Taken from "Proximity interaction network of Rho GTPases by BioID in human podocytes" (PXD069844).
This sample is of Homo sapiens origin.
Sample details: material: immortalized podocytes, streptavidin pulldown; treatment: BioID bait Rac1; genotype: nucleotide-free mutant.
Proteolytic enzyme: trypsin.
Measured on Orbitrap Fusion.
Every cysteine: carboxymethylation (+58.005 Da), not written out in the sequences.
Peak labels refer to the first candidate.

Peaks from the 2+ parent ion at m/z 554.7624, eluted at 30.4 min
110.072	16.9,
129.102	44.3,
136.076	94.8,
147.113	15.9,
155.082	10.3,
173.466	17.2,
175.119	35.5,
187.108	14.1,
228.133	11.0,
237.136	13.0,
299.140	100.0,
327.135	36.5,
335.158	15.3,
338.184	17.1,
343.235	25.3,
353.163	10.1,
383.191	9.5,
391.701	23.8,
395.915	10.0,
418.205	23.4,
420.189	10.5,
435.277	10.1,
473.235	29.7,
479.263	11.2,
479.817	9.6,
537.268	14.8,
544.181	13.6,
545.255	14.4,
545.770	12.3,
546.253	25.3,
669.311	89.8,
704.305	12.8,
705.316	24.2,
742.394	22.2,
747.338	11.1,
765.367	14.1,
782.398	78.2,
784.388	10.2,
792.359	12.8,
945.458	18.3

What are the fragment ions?
y1 at 175.12; y3 at 418.21; y5 at 669.31; y5^2 at 335.16; y6 at 782.40; y6^2 at 391.70; y7 at 945.46; y7^2 at 473.24; b2 at 327.14; y6-17 at 765.37; y6-17^2 at 383.19; a2 at 299.14; p-17^2 at 546.25; internal IN at 228.13; immonium H at 110.07; immonium Y at 136.08

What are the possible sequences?
YYINHNER (confidence 99%)

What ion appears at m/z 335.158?
The ion y5^2 gives the peak at m/z 335.158; it corresponds to the last 5 residues (NHNER), charge 2+.

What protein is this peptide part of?
Pleckstrin homology domain-containing family A member 5 (PLEKHA5, Q9HAU0), residues 73 to 80.